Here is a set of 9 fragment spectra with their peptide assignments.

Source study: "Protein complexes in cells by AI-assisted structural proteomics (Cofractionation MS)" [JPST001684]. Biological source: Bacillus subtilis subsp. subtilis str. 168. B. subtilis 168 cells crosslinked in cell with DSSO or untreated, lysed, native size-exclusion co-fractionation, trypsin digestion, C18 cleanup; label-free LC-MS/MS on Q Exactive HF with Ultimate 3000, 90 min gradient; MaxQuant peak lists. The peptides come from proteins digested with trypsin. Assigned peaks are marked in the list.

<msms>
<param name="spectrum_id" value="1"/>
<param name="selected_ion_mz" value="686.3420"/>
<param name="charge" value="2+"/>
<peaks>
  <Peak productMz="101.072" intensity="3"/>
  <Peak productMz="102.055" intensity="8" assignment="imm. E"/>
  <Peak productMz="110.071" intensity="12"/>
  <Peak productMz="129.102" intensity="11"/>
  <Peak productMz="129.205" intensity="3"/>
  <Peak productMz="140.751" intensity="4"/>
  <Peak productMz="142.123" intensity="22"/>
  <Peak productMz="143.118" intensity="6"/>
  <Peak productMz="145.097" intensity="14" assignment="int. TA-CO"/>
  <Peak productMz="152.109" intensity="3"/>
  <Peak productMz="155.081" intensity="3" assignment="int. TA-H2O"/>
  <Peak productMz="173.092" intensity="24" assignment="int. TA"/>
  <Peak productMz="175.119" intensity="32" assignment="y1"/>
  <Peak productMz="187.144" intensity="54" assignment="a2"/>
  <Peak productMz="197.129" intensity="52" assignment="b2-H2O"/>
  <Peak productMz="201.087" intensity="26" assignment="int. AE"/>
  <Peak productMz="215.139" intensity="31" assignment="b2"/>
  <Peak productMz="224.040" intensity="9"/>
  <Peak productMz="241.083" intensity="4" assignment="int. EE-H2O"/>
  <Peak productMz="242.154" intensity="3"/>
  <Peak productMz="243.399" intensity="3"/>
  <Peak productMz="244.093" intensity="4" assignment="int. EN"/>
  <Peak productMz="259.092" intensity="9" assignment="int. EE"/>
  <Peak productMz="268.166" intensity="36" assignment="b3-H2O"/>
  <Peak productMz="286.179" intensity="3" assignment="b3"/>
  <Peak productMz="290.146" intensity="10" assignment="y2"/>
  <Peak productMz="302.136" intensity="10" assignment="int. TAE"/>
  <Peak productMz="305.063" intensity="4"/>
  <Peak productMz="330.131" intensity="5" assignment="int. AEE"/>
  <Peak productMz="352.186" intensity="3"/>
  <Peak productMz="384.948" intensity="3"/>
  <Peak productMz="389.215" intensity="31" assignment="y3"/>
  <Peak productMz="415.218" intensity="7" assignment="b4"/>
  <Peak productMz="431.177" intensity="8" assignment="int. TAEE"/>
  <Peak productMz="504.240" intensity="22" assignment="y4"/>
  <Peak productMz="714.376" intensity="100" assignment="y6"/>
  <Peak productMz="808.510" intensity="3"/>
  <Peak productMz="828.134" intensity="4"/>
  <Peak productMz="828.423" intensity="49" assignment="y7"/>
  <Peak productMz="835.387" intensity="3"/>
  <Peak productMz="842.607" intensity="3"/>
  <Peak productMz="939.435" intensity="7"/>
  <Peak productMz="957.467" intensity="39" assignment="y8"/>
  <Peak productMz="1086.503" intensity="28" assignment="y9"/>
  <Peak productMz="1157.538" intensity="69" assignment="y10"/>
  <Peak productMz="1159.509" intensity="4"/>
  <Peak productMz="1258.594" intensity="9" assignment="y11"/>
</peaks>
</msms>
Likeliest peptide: ITAEENPIDVDR
Match probability: 0.99
Not ruled out: nothing close
Error: +1.2 ppm
Cleavages seen: 10 of 11
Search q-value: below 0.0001

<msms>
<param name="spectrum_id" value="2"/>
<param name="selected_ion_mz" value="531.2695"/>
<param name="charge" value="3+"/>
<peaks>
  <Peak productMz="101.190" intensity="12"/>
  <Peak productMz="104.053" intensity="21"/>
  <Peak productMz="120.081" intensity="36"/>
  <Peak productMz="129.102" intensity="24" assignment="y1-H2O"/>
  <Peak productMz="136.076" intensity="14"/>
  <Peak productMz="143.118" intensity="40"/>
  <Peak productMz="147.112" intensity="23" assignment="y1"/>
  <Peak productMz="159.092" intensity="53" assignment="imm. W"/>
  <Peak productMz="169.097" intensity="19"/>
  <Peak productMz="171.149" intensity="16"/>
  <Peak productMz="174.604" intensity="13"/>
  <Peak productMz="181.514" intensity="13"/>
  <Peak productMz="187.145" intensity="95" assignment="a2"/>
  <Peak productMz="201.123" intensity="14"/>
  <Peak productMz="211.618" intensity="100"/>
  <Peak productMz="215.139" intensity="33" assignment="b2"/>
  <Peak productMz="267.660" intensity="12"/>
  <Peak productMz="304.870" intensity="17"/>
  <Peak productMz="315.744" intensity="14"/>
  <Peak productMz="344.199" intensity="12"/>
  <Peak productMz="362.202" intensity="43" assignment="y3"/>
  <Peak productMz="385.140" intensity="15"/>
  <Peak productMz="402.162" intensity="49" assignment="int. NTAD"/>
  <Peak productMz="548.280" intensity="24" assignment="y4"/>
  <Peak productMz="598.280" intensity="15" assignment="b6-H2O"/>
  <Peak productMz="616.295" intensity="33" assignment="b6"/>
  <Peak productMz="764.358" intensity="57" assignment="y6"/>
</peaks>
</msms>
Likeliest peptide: TLNTADIVSEWSQK
Match probability: 0.90
Not ruled out: nothing close
Error: -1.4 ppm
Cleavages seen: 6 of 13
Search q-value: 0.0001

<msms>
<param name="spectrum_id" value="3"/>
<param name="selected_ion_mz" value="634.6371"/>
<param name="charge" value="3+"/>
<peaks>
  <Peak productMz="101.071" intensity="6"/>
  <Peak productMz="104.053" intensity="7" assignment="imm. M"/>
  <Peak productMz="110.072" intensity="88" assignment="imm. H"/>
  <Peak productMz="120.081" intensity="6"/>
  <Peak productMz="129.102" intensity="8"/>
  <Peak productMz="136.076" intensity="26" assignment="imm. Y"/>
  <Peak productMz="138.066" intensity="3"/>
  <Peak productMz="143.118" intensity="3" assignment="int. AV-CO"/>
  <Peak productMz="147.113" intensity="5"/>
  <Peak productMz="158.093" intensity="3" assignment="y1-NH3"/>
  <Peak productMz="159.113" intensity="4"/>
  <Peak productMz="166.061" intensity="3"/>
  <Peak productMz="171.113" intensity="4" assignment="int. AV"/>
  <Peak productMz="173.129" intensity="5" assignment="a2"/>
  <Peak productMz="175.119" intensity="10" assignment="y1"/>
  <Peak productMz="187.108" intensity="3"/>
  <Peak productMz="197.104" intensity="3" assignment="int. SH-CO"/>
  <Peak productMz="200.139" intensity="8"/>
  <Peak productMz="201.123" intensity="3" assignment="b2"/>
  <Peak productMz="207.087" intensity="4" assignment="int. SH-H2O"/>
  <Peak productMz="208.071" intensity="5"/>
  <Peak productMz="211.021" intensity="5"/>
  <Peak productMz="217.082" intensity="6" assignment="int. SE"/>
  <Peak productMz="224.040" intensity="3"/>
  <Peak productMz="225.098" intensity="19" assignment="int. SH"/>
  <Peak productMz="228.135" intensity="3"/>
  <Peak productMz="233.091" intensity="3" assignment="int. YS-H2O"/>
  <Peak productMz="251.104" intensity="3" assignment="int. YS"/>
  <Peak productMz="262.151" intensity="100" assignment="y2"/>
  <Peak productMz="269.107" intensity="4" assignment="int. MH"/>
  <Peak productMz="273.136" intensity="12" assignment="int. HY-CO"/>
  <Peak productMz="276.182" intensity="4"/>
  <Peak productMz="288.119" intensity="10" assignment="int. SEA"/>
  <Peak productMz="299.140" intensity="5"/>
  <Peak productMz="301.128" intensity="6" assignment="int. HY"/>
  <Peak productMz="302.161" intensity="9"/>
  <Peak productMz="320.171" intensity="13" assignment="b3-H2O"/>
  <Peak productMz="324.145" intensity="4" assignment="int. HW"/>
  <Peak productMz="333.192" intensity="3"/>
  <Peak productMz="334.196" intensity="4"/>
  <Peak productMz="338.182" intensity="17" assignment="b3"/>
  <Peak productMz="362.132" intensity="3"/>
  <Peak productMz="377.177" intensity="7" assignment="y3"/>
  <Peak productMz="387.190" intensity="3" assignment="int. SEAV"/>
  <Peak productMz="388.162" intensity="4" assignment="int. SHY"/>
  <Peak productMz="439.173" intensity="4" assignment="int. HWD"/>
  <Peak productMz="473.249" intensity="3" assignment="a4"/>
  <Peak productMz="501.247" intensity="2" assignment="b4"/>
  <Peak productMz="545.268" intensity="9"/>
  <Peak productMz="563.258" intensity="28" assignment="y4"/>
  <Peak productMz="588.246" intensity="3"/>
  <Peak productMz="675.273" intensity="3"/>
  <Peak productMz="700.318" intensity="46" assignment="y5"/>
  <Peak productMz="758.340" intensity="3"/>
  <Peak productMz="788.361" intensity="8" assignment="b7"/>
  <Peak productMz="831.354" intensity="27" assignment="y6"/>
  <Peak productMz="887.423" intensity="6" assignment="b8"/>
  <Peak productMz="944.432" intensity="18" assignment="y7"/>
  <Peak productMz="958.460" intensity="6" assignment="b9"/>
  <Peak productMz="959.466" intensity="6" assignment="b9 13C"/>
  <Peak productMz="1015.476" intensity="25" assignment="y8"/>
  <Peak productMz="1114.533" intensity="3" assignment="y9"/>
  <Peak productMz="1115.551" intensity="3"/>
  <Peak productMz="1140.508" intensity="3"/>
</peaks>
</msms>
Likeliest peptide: ISHYSEAVALMHWDSR
Match probability: 0.99
Not ruled out: nothing close
Error: +0.2 ppm
Cleavages seen: 12 of 15
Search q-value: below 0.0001

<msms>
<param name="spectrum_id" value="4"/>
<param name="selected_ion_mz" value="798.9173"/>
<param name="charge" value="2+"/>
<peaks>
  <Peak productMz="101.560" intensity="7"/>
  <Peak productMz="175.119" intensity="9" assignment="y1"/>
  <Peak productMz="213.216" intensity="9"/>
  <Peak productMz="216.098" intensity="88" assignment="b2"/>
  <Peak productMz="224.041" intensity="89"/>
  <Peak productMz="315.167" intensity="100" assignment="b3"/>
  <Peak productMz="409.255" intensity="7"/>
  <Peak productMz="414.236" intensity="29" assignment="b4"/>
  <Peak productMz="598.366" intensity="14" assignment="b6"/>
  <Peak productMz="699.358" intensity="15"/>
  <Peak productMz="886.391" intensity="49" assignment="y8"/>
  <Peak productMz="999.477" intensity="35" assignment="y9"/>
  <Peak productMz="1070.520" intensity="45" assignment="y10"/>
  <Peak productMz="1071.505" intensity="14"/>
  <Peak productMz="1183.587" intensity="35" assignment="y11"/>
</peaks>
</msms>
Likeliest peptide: SQVVIAIGC[+71.0371]TGGQHR
Match probability: 0.90
Not ruled out: nothing close

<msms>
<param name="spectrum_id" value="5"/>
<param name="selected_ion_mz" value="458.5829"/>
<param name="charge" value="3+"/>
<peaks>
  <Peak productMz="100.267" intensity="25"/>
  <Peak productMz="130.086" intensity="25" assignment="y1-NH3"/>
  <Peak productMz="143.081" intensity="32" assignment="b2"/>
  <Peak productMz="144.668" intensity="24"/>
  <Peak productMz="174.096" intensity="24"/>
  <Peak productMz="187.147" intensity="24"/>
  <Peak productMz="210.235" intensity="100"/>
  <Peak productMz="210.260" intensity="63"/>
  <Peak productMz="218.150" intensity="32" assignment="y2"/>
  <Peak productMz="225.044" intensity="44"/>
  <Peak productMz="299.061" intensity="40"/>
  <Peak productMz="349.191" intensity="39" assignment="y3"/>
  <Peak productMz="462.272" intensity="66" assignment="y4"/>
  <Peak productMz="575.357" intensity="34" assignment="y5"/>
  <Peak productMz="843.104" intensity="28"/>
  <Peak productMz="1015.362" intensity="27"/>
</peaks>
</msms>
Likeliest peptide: AAEIEADVILMAK
Match probability: 0.90
Not ruled out: nothing close
Error: -0.2 ppm
Cleavages seen: 5 of 12
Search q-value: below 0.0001

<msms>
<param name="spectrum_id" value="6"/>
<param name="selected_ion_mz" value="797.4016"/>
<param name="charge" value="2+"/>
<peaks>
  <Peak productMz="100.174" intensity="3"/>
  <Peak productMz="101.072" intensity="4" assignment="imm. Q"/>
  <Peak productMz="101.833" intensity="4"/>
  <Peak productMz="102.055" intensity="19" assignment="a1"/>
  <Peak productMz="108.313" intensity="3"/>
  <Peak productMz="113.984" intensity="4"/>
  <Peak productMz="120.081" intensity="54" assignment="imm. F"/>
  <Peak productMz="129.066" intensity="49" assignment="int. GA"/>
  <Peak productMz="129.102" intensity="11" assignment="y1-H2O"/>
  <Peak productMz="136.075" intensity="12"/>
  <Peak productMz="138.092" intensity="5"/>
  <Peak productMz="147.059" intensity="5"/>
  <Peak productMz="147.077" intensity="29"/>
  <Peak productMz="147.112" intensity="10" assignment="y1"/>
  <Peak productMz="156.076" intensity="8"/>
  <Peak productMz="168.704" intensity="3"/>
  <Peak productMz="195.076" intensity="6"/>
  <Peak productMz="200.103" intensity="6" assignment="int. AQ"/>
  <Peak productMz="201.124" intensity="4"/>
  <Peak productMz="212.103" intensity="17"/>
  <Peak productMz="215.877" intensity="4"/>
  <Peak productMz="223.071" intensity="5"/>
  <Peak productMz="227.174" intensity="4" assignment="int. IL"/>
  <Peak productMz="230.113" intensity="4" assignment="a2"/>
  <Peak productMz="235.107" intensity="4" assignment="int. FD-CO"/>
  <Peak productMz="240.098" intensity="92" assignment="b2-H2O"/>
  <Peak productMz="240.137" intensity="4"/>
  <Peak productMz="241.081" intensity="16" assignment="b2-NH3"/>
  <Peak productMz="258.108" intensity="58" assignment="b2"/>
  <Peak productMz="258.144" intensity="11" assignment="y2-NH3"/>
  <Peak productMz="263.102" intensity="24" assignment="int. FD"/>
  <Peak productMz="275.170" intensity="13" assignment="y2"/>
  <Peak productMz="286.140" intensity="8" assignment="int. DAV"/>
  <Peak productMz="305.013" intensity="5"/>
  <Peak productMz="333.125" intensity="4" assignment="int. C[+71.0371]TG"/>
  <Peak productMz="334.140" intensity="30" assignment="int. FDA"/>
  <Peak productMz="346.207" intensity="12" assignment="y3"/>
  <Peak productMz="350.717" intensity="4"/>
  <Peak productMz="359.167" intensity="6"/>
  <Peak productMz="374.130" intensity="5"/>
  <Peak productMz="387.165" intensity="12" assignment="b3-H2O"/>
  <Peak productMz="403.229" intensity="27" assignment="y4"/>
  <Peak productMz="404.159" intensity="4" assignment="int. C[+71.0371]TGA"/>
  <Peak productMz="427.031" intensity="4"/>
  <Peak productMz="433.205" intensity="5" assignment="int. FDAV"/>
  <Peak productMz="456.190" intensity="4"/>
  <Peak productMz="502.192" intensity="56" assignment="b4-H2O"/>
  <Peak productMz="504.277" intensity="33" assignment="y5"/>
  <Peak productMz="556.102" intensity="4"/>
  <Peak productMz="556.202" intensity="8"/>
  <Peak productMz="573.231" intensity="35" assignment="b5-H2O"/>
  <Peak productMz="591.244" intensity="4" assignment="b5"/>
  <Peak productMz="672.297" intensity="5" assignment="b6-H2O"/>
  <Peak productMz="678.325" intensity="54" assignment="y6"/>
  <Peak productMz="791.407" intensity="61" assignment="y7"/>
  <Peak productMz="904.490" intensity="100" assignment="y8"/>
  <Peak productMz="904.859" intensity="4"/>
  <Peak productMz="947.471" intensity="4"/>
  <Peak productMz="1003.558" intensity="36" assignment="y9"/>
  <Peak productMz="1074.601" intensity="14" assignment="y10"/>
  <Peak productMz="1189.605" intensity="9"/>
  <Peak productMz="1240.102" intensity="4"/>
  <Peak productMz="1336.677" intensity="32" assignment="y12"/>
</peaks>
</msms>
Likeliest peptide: EQFDAVILC[+71.0371]TGAQK
Match probability: 0.90
Not ruled out: nothing close

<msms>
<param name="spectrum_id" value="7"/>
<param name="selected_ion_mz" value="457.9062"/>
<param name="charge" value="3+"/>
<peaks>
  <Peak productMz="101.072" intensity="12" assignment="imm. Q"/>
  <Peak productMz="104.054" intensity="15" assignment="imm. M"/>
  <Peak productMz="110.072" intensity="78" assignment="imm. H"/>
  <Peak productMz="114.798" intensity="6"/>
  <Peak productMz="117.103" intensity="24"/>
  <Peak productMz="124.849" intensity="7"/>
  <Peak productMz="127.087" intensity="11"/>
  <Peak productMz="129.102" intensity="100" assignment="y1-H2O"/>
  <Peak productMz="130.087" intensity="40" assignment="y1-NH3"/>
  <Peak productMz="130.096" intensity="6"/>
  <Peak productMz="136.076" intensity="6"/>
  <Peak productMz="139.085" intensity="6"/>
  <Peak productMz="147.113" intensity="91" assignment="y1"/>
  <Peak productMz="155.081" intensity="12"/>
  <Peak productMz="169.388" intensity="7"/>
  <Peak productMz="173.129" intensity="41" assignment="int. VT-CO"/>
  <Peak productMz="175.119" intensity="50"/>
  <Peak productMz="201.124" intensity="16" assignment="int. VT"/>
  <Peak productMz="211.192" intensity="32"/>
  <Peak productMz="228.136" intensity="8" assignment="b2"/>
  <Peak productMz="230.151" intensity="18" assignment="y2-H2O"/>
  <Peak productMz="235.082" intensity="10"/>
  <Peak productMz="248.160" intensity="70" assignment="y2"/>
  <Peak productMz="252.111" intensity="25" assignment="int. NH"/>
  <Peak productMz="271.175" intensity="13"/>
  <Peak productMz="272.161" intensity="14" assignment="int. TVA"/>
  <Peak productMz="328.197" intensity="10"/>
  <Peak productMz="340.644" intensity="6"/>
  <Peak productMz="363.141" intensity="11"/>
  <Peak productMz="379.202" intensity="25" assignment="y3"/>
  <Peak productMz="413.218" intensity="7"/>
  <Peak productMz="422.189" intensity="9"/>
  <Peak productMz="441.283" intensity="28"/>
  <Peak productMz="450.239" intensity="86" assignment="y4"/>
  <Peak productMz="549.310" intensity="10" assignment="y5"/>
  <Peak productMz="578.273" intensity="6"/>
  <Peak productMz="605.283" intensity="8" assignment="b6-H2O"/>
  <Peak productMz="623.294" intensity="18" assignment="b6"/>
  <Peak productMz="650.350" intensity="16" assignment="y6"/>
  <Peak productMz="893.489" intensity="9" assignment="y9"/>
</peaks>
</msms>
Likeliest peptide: VQNHSGVTVAMTK
Match probability: 0.99
Not ruled out: nothing close
Error: -0.6 ppm
Cleavages seen: 9 of 12
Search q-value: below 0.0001

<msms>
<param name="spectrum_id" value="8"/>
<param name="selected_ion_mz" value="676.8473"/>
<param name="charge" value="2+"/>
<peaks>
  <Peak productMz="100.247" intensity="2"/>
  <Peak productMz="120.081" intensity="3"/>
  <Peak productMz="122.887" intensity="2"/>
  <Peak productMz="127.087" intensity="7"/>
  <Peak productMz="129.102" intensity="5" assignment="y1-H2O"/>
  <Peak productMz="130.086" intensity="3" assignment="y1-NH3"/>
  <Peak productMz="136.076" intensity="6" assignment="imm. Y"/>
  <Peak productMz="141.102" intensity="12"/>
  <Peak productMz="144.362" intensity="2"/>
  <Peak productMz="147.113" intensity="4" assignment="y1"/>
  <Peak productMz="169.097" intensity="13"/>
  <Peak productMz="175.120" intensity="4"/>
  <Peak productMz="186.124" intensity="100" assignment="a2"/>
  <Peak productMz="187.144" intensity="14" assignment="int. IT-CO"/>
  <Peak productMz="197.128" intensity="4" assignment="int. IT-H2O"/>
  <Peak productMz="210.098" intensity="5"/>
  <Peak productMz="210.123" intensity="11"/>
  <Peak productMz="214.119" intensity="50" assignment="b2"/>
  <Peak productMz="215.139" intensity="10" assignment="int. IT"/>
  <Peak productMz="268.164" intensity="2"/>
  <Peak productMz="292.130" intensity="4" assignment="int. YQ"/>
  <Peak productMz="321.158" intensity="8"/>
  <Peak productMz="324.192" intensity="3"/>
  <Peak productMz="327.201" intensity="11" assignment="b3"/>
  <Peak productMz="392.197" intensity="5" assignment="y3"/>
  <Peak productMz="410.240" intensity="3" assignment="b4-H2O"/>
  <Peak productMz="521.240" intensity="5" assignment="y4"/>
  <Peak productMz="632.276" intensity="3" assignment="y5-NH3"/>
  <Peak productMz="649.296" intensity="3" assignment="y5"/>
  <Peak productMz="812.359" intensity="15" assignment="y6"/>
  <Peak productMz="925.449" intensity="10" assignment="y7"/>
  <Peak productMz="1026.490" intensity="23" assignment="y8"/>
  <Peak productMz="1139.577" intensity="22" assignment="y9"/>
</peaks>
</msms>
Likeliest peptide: NVITLYQENMK
Match probability: 0.99
Not ruled out: nothing close
Error: -0.4 ppm
Cleavages seen: 8 of 10
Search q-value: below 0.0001

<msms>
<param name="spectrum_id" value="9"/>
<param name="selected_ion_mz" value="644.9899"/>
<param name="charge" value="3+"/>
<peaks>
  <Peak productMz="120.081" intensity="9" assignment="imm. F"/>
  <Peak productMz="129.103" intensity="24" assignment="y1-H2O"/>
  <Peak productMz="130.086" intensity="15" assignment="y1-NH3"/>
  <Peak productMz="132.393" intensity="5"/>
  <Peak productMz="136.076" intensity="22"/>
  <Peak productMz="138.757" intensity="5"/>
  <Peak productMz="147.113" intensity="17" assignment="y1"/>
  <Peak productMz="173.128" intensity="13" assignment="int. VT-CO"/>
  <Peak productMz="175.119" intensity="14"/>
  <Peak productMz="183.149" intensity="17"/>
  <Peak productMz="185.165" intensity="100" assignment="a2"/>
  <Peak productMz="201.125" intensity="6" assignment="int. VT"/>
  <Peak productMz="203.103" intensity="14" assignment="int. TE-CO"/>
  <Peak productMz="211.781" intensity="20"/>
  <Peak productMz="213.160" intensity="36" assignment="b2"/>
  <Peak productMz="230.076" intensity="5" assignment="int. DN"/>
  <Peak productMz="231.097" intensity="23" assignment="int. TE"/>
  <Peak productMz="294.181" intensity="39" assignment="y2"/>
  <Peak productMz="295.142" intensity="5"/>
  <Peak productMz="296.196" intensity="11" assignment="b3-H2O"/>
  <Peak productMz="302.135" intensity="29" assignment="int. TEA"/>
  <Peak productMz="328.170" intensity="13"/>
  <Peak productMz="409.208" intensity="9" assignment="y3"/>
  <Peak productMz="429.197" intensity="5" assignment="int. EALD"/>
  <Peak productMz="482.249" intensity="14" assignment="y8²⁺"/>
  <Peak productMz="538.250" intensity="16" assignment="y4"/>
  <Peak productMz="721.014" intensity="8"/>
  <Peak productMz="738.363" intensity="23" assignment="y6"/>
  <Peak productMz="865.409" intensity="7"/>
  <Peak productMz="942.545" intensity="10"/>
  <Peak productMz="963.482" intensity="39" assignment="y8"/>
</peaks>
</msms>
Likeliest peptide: LVTEALDNNPQSIEDFK
Match probability: 0.90
Not ruled out: nothing close
Error: +0.1 ppm
Cleavages seen: 7 of 16
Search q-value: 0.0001